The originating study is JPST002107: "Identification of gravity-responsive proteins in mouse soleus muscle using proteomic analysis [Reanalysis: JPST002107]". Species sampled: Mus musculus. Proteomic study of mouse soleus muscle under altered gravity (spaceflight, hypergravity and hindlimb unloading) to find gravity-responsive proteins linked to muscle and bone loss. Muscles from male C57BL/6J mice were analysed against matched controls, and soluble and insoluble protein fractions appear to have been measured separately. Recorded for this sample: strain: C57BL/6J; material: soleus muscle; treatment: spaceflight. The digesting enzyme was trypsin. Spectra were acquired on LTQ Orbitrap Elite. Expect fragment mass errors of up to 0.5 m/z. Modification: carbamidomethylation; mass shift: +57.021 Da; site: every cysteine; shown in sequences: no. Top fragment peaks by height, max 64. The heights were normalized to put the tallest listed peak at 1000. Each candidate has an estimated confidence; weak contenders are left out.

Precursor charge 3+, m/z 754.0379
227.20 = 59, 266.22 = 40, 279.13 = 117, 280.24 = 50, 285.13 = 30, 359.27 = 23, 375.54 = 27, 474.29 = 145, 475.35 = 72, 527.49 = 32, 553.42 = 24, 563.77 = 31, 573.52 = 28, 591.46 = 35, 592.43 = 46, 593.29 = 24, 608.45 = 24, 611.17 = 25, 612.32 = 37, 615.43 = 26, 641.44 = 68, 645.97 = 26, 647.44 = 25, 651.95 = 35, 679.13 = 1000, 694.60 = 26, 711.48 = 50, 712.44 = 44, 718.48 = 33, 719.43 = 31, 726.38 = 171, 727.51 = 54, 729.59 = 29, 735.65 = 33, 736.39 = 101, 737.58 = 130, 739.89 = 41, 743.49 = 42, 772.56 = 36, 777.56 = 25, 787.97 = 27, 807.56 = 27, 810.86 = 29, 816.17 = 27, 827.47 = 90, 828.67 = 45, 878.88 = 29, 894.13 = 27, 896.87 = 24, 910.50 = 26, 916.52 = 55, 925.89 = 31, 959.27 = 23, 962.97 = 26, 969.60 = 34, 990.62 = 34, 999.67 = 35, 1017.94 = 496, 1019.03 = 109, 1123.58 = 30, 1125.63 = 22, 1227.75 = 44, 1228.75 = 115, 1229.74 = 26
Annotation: none
Peptide candidates: no confident match